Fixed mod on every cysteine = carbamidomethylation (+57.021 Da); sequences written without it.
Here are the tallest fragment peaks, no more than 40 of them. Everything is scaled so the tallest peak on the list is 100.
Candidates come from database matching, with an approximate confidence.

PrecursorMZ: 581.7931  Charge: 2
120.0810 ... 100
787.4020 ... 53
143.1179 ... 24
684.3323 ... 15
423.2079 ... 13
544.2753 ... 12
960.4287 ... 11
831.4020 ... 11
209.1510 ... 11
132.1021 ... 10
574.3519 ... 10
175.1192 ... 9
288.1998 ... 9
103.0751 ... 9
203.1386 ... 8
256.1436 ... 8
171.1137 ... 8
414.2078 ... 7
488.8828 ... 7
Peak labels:
132.1021,y1+ +L
203.1386,y2+ +A
684.3323,b5+
831.4020,b6+ +F
120.0810,imm(F)
Candidate peptides:
1) [Acetyl]-QRIDEFEAL [more likely than not]

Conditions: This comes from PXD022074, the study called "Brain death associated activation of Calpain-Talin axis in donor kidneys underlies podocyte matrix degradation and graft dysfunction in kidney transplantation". The sample under study is from Homo sapiens. Protease: trypsin. Instrument for these spectra: Q Exactive HF.